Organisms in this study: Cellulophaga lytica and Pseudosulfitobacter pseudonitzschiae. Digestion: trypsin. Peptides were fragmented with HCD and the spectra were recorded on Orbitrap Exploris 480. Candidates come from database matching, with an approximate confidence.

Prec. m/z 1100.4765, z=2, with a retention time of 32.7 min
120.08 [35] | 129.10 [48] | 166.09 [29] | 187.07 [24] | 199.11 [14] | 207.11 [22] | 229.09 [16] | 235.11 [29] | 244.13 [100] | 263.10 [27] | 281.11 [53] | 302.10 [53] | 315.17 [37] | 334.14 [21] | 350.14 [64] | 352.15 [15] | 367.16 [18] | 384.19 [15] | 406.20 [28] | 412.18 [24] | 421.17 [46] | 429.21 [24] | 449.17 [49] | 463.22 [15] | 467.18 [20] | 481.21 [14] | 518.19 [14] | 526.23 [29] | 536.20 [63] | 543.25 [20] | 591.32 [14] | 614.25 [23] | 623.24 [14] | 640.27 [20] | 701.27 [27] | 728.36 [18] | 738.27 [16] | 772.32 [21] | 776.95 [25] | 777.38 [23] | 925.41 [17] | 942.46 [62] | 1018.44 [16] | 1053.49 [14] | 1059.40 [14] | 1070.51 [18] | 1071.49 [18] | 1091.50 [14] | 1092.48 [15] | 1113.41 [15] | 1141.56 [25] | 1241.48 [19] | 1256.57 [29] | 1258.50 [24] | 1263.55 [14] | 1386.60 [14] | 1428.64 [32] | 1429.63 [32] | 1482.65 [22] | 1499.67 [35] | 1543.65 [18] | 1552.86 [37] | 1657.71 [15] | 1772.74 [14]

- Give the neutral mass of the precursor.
  The value is 2198.938 Da, the product of (m/z − 1.00728) and 2.

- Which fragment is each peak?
    166.09 y1 +F
  281.11 y2 +D
  352.15 y3 +A
  467.18 y4 +D
  614.25 y5 +F
  701.27 y6 +S
  942.46 y8 +KI
  1070.51 y9 +Q
  1141.56 y10 +A
  1256.57 y11 +D
  1428.64 y13 +GD
  1543.65 y14 +D
  1657.71 y15 +N
  244.13 b3 +SGV
  315.17 b4 +A
  429.21 b5 +N
  543.25 b6 +N
  772.32 b8 +ND
  1059.40 b11 +GDD
  1258.50 b13 +AQ
  1386.60 b14 +K
  1499.67 b15 +I
  263.10 y2-18
  334.14 y3-18
  449.17 y4-18
  1053.49 y9-17
  412.18 b5-17
  526.23 b6-17
  640.27 b7-17
  1113.41 b12-17
  1241.48 b13-17
  1482.65 b15-17
  187.07 DA internal
  207.11 SF-28 internal
  229.09 NN internal
  235.11 SF internal
  302.10 DDA internal
  350.14 SFD internal
  421.17 SFDA internal
  463.22 ISFD internal
  120.08 Imm-F
  1429.63 y13 iso1

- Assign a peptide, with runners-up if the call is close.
  SGVANNNDGDDAQKISFDADF
Confidence: high, 99%